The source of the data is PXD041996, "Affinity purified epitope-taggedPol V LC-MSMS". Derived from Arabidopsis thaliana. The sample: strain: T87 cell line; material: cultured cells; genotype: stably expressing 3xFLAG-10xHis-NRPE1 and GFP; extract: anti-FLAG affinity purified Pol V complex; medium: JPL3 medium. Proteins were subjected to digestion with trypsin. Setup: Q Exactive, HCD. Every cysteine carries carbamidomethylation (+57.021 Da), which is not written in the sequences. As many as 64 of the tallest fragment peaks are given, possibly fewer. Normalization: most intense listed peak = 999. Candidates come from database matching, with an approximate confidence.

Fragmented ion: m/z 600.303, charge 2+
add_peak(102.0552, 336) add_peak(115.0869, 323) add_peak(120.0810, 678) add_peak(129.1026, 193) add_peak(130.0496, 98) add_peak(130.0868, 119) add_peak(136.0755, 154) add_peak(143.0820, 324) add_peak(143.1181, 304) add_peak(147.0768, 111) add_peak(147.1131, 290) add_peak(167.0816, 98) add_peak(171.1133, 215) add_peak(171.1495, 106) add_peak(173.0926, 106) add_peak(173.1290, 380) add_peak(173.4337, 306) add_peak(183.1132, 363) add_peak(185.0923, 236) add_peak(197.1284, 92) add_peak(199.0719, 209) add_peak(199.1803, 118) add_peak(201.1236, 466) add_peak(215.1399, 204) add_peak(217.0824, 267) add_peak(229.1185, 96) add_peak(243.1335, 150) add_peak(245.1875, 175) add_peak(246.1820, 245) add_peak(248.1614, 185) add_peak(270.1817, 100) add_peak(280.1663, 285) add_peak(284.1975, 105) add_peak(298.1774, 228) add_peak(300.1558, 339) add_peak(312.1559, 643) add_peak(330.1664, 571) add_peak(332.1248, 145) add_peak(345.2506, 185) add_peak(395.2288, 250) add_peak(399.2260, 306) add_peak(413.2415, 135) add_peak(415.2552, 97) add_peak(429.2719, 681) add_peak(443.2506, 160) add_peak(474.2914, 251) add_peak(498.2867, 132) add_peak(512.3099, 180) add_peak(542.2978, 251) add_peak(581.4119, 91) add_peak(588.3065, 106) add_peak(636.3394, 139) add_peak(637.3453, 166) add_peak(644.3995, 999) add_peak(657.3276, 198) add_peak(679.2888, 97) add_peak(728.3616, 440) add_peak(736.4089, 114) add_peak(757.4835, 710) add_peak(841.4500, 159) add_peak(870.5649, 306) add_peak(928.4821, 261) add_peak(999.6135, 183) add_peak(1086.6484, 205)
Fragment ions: 147.1131: y1+; 248.1614: y2+; 395.2288: y3+; 542.2978: y4+; 657.3276: y5+; 728.3616: y6+; 841.4500: y7+; 928.4821: y8+; 143.0820: b2+; 129.1026: y1-H2O+; 130.0868: y1-NH3+; 115.0869: a2+; 300.1558: LAD internal; 312.1559: ESL-H2O internal; 330.1664: ESL internal; 102.0552: Imm-E; 120.0810: Imm-F
What it could be: {"AAESLADFFTK": "99%"}
Modifications: none
Elemental formula: C55H82N12O18
Monoisotopic mass: 1198.5870 Da
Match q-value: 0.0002
Observed mass: 1198.591 Da
Order taken from the database: none